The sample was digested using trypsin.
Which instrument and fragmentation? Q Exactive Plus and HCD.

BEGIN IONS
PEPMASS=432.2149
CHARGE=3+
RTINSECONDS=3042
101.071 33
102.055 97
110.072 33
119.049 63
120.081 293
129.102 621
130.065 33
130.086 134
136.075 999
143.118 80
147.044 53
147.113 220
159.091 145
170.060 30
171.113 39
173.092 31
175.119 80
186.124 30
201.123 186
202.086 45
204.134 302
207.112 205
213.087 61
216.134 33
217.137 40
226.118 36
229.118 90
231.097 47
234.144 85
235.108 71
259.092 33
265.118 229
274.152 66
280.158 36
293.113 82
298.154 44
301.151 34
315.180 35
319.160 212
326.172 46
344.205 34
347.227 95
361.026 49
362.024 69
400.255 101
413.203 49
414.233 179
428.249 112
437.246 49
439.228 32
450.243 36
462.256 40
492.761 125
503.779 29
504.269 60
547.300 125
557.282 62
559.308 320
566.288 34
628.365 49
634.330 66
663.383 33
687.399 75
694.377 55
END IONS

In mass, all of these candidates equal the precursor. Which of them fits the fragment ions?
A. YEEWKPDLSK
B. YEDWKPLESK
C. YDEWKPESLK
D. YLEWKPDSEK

Answer: A, YEEWKPDLSK. How many b and y ions match? 11 for A, 4 for B, 3 for C and 2 for D.

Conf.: 99%
Peak assignments: 102.055 is immonium E; 129.102 is y1-H2O; 130.086 is y1-NH3; 136.075 is immonium Y; 147.113 is y1; 159.091 is immonium W; 201.123 is internal LS; 213.087 is internal PD; 216.134 is y2-H2O; 229.118 is internal DL; 231.097 is internal EE-CO; 234.144 is y2; 259.092 is internal EE; 265.118 is a2; 280.158 is y5^2; 293.113 is b2; 315.180 is internal WK; 326.172 is internal PDL; 344.205 is y6^2; 347.227 is y3; 413.203 is internal PDLS; 437.246 is y7^2; 462.256 is y4; 492.761 is y8-H2O^2; 557.282 is y9-H2O^2; 559.308 is y5; 566.288 is y9^2; 687.399 is y6